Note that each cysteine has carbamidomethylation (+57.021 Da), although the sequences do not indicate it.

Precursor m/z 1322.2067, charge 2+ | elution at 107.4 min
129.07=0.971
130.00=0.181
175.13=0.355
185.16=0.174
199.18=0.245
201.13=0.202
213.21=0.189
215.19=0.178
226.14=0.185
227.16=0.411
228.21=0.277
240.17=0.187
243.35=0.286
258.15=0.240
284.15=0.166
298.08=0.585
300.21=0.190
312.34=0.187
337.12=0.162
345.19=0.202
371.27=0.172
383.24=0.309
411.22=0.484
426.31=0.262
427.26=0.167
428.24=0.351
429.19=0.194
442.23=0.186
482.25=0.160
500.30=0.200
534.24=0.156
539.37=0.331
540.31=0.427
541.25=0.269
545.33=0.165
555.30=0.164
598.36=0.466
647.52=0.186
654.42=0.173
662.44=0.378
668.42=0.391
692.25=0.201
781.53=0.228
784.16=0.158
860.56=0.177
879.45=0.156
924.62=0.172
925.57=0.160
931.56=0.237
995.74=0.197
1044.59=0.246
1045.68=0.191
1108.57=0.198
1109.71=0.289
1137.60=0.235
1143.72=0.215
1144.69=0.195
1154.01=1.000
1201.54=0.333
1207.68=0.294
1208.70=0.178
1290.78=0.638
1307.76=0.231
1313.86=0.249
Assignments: 175.13 is y1 +R; 345.19 is y3 +VA; 662.44 is y6 +AVM[+15.9949]; 924.62 is y8 +FD; 1108.57 is y10 +LA; 1207.68 is y11 +V; 1201.54 is y22^2; 371.27 is b3 +LEK; 668.42 is b6 +PEA; 781.53 is b7 +I; 1137.60 is b10 +ENL; 860.56 is b16^2; 215.19 is a2; 1109.71 is a10; 1208.70 is y11 M+1
Shortlist:
1. LEKPEAIENLEAVVLAFDAVM[+15.9949]VAR: 98%
Modified residues: oxidation on M21 | Chemical formula: C118H195N29O37S | Matched intensity: 22% | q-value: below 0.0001 | Species: Mycolicibacterium smegmatis

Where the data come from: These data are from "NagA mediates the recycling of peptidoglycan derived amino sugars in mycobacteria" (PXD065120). The analysed material came from Mycolicibacterium smegmatis. Experimental condition: material: whole cells; medium: Middlebrook 7H9; time: mid-exponential phase (OD600 0.8); genotype: wild type. The digesting enzyme was trypsin. Instrument for these spectra: Orbitrap Fusion. Expect fragment mass errors of up to 0.5 m/z.